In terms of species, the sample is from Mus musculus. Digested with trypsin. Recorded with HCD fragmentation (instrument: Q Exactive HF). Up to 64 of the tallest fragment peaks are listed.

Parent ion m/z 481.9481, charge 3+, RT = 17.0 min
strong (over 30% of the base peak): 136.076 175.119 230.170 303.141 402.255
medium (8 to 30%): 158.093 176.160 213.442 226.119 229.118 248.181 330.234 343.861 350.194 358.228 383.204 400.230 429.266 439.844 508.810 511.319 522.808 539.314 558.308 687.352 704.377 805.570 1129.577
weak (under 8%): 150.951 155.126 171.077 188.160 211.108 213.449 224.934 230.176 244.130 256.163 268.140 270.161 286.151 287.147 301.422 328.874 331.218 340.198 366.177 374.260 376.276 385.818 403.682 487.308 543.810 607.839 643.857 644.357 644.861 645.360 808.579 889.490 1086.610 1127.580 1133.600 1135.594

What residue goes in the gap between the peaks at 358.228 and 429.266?
The spacing of 71.038 matches alanine (A), whose residue mass is 71.037.

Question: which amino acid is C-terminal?
It is arginine (R).

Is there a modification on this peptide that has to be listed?
Yes, report a TMT 6/10/11-plex tag on the N-terminus and a TMT 6/10/11-plex tag on K5.

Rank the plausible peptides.
(tmt)-QAEEK(tmt)PQR
Posterior probability: 0.99

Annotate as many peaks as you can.
m/z 175.119: y1
m/z 400.230: y3
m/z 1086.610: y7
m/z 543.810: y7++
m/z 358.228: b1
m/z 429.266: b2
m/z 558.308: b3
m/z 687.352: b4
m/z 522.808: b5++
m/z 158.093: y1-NH3
m/z 286.151: y2-NH3
m/z 383.204: y3-NH3
m/z 330.234: a1
m/z 230.170: whole tag

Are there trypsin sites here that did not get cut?
It has none.

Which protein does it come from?
Cytoskeleton-associated protein 5 (Ckap5, A2AGT5), residues 1434 to 1441.

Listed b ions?
b1, b2, b3, b4 and b5.